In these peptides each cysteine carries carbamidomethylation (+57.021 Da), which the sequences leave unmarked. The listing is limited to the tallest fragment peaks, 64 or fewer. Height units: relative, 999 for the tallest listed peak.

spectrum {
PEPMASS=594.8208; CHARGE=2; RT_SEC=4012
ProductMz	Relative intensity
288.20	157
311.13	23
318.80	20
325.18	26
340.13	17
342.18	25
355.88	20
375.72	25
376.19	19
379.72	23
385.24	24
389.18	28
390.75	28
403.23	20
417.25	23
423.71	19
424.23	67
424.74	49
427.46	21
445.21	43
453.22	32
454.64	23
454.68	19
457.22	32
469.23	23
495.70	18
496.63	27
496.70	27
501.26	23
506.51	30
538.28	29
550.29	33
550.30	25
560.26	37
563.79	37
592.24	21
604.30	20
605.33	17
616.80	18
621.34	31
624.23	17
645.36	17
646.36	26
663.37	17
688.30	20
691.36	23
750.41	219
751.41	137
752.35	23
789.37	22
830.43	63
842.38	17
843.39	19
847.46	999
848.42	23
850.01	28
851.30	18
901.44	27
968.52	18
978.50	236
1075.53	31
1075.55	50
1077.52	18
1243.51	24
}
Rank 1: LPMPSLFDIR, secure
Mods: none
Chemical formula: C55H89N13O14S
Intensity explained: 61%
Cleavages seen: 8 of 9
Measured neutral mass: 1187.627 Da
Ions assigned: {"y7": 847.46, "y8": 978.50, "y6": 750.41, "y2": 288.20, "y7²⁺": 424.23, "y7-NH3": 830.43, "y9": 1075.55, "b6-H2O": 621.34, "y9²⁺": 538.28, "b8": 901.44, "y5-NH3": 646.36, "b3": 342.18, "y4": 550.30, "y3": 403.23, "y5-H2O": 645.36, "y5": 663.37}

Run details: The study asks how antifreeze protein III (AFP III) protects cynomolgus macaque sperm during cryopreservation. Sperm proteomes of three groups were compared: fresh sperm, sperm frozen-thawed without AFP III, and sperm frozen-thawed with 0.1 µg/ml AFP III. Sample conditions: organism: Macaca fascicularis; material: sperm. Enzymatic digestion was performed using trypsin. Spectrometer: timsTOF Pro.